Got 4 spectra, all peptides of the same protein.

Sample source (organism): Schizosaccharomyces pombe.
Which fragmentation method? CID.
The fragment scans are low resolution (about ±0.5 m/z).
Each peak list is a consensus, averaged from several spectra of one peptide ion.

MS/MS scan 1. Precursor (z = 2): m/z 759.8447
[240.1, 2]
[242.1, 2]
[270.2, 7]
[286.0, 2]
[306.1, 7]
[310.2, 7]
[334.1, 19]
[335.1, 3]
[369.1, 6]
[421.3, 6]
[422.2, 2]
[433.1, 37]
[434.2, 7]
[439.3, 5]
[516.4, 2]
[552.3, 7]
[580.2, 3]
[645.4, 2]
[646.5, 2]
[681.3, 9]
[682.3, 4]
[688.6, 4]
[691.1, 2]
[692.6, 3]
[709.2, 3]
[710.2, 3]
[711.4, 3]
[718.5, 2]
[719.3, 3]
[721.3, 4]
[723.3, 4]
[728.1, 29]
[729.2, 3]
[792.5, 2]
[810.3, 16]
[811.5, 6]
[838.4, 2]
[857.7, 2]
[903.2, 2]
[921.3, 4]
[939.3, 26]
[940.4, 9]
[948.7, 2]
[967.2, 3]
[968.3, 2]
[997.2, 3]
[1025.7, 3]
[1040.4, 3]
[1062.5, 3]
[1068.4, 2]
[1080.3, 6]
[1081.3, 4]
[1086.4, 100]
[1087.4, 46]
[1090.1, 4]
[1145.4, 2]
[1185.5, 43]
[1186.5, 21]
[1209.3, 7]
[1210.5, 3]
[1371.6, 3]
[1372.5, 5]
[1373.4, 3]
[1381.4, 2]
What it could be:
  M(+15.99)WVFEEEIEYK 0.99
Peak identities:
[240.1, 2] unknown
[242.1, 2] unknown
[270.2, 7] unknown
[286.0, 2] unknown
[306.1, 7] a2+
[310.2, 7] y2+
[334.1, 19] b2+
[335.1, 3] unknown
[369.1, 6] unknown
[421.3, 6] unknown
[422.2, 2] unknown
[433.1, 37] b3+
[434.2, 7] b3+ isotope
[439.3, 5] unknown
[516.4, 2] unknown
[552.3, 7] y4+
[580.2, 3] b4+
[645.4, 2] unknown
[646.5, 2] unknown
[681.3, 9] y5+
[682.3, 4] y5+ isotope
[688.6, 4] unknown
[691.1, 2] unknown
[692.6, 3] unknown
[709.2, 3] b5+
[710.2, 3] unknown
[711.4, 3] unknown
[718.5, 2] unknown
[719.3, 3] unknown
[721.3, 4] unknown
[723.3, 4] unknown
[728.1, 29] unknown
[729.2, 3] unknown
[792.5, 2] unknown
[810.3, 16] y6+
[811.5, 6] unknown
[838.4, 2] b6+
[857.7, 2] unknown
[903.2, 2] unknown
[921.3, 4] y7-H2O+
[939.3, 26] y7+
[940.4, 9] y7+ isotope
[948.7, 2] unknown
[967.2, 3] b7+
[968.3, 2] unknown
[997.2, 3] unknown
[1025.7, 3] unknown
[1040.4, 3] unknown
[1062.5, 3] b8-H2O+
[1068.4, 2] y8-H2O+
[1080.3, 6] b8+
[1081.3, 4] b8+ isotope
[1086.4, 100] y8+
[1087.4, 46] y8+ isotope
[1090.1, 4] unknown
[1145.4, 2] unknown
[1185.5, 43] y9+
[1186.5, 21] y9+ isotope
[1209.3, 7] b9+
[1210.5, 3] b9+ isotope
[1371.6, 3] y10+
[1372.5, 5] b10+
[1373.4, 3] b10+ isotope
[1381.4, 2] unknown

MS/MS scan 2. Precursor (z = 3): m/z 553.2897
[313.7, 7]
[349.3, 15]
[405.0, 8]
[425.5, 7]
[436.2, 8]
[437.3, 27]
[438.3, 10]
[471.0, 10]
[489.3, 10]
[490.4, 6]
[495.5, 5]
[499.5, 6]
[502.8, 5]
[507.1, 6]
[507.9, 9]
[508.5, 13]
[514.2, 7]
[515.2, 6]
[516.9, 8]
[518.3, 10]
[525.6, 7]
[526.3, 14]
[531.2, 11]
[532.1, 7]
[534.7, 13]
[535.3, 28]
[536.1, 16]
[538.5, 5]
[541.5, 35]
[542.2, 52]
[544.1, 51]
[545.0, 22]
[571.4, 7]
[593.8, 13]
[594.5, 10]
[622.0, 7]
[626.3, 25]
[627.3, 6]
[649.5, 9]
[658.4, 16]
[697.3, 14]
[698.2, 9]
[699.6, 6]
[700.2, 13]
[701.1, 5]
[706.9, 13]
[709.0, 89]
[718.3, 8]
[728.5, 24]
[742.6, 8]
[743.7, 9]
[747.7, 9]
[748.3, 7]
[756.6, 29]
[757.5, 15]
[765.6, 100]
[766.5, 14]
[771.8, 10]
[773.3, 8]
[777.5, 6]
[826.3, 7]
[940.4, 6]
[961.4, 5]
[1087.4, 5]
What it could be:
  KLTEVFNEAHENVK 0.99
Peak identities:
[313.7, 7] y5++
[349.3, 15] y6++
[405.0, 8] unknown
[425.5, 7] unknown
[436.2, 8] unknown
[437.3, 27] unknown
[438.3, 10] unknown
[471.0, 10] y8++
[489.3, 10] y4+
[490.4, 6] unknown
[495.5, 5] unknown
[499.5, 6] unknown
[502.8, 5] unknown
[507.1, 6] unknown
[507.9, 9] b9-H2O++
[508.5, 13] unknown
[514.2, 7] unknown
[515.2, 6] unknown
[516.9, 8] b9++
[518.3, 10] unknown
[525.6, 7] unknown
[526.3, 14] unknown
[531.2, 11] unknown
[532.1, 7] unknown
[534.7, 13] unknown
[535.3, 28] unknown
[536.1, 16] unknown
[538.5, 5] unknown
[541.5, 35] unknown
[542.2, 52] unknown
[544.1, 51] y9++
[545.0, 22] unknown
[571.4, 7] b5+
[593.8, 13] y10++
[594.5, 10] unknown
[622.0, 7] unknown
[626.3, 25] y5+
[627.3, 6] y5+ isotope
[649.5, 9] unknown
[658.4, 16] y11++
[697.3, 14] y6+
[698.2, 9] unknown
[699.6, 6] unknown
[700.2, 13] unknown
[701.1, 5] unknown
[706.9, 13] b12++
[709.0, 89] y12++
[718.3, 8] b6+
[728.5, 24] unknown
[742.6, 8] unknown
[743.7, 9] unknown
[747.7, 9] unknown
[748.3, 7] unknown
[756.6, 29] b13++ or y13-H2O++
[757.5, 15] unknown
[765.6, 100] y13++
[766.5, 14] unknown
[771.8, 10] unknown
[773.3, 8] unknown
[777.5, 6] unknown
[826.3, 7] y7+
[940.4, 6] y8+
[961.4, 5] b8+
[1087.4, 5] y9+

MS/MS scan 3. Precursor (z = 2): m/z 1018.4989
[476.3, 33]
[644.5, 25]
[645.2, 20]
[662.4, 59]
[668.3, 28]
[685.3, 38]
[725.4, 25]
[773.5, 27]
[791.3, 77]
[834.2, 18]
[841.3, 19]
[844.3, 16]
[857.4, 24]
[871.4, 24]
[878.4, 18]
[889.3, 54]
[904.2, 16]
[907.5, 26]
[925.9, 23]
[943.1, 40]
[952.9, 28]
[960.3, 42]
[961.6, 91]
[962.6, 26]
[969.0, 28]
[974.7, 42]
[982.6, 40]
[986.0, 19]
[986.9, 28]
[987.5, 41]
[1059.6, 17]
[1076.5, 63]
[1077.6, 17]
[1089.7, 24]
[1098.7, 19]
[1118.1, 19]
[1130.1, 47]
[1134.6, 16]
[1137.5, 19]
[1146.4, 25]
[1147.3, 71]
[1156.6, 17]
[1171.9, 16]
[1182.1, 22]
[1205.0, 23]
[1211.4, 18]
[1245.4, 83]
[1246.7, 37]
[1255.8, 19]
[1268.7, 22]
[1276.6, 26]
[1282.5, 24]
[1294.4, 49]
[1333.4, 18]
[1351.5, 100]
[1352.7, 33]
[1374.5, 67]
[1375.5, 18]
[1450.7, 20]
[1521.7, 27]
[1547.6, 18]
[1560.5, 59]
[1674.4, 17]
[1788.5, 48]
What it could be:
  NVVAMAVGFADGLEWGGNTK 0.99
Peak identities:
[476.3, 33] y5+
[644.5, 25] unknown
[645.2, 20] y6-NH3+
[662.4, 59] y6+
[668.3, 28] b7-NH3+
[685.3, 38] b7+
[725.4, 25] unknown
[773.5, 27] unknown
[791.3, 77] y7+
[834.2, 18] unknown
[841.3, 19] unknown
[844.3, 16] unknown
[857.4, 24] unknown
[871.4, 24] b9-H2O+
[878.4, 18] unknown
[889.3, 54] b9+
[904.2, 16] y8+
[907.5, 26] unknown
[925.9, 23] unknown
[943.1, 40] unknown
[952.9, 28] unknown
[960.3, 42] b10+
[961.6, 91] y19++ or y9+
[962.6, 26] unknown
[969.0, 28] unknown
[974.7, 42] unknown
[982.6, 40] unknown
[986.0, 19] unknown
[986.9, 28] unknown
[987.5, 41] unknown
[1059.6, 17] unknown
[1076.5, 63] y10+
[1077.6, 17] y10+ isotope
[1089.7, 24] unknown
[1098.7, 19] unknown
[1118.1, 19] unknown
[1130.1, 47] unknown
[1134.6, 16] unknown
[1137.5, 19] unknown
[1146.4, 25] unknown
[1147.3, 71] y11+
[1156.6, 17] unknown
[1171.9, 16] unknown
[1182.1, 22] unknown
[1205.0, 23] unknown
[1211.4, 18] unknown
[1245.4, 83] b13+
[1246.7, 37] unknown
[1255.8, 19] unknown
[1268.7, 22] unknown
[1276.6, 26] unknown
[1282.5, 24] unknown
[1294.4, 49] y12+
[1333.4, 18] y13-H2O+
[1351.5, 100] y13+
[1352.7, 33] y13+ isotope
[1374.5, 67] b14+
[1375.5, 18] b14+ isotope
[1450.7, 20] y14+
[1521.7, 27] y15+
[1547.6, 18] unknown
[1560.5, 59] b15+
[1674.4, 17] b17+
[1788.5, 48] b18+

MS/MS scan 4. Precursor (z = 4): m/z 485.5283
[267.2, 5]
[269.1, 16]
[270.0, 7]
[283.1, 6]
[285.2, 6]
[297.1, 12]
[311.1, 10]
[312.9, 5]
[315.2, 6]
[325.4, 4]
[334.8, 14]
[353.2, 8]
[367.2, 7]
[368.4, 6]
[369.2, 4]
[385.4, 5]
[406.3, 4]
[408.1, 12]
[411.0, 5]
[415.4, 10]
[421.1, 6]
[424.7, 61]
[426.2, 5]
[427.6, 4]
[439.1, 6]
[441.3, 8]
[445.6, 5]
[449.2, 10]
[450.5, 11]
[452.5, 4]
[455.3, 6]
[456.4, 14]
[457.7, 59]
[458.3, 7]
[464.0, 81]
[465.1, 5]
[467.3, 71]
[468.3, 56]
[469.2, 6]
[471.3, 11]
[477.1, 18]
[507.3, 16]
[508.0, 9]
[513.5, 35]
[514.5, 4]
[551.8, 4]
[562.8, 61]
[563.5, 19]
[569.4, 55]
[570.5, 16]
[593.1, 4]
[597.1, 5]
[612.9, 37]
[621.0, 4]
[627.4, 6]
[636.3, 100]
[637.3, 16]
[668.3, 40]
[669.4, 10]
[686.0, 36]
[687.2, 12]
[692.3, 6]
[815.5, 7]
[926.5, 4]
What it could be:
  RADILVFVVPHQFIER 0.99
Peak identities:
[267.2, 5] unknown
[269.1, 16] unknown
[270.0, 7] unknown
[283.1, 6] unknown
[285.2, 6] unknown
[297.1, 12] unknown
[311.1, 10] unknown
[312.9, 5] unknown
[315.2, 6] a3+
[325.4, 4] unknown
[334.8, 14] b6++
[353.2, 8] unknown
[367.2, 7] unknown
[368.4, 6] unknown
[369.2, 4] unknown
[385.4, 5] unknown
[406.3, 4] unknown
[408.1, 12] unknown
[411.0, 5] unknown
[415.4, 10] y6++
[421.1, 6] unknown
[424.7, 61] y10+++
[426.2, 5] unknown
[427.6, 4] unknown
[439.1, 6] unknown
[441.3, 8] unknown
[445.6, 5] unknown
[449.2, 10] unknown
[450.5, 11] unknown
[452.5, 4] unknown
[455.3, 6] unknown
[456.4, 14] b4+
[457.7, 59] b8++ or y11+++
[458.3, 7] unknown
[464.0, 81] y7++
[465.1, 5] unknown
[467.3, 71] unknown
[468.3, 56] unknown
[469.2, 6] unknown
[471.3, 11] unknown
[477.1, 18] unknown
[507.3, 16] b9++
[508.0, 9] unknown
[513.5, 35] y8++
[514.5, 4] unknown
[551.8, 4] unknown
[562.8, 61] y9++
[563.5, 19] unknown
[569.4, 55] b5+
[570.5, 16] b5+ isotope
[593.1, 4] unknown
[597.1, 5] unknown
[612.9, 37] unknown
[621.0, 4] unknown
[627.4, 6] unknown
[636.3, 100] y10++
[637.3, 16] unknown
[668.3, 40] b6+
[669.4, 10] b6+ isotope
[686.0, 36] y11++
[687.2, 12] unknown
[692.3, 6] y5+
[815.5, 7] b7+
[926.5, 4] y7+

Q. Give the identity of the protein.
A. Glycerol-3-phosphate dehydrogenase [NAD(+)] 1 (gpd1, P21696).

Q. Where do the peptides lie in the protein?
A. MWVFEEEIEYK (58-68), KLTEVFNEAHENVK (73-86), RADILVFVVPHQFIER (109-124), NVVAMAVGFADGLEWGGNTK (233-252).

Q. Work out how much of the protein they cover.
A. 61 of 385 residues (16%).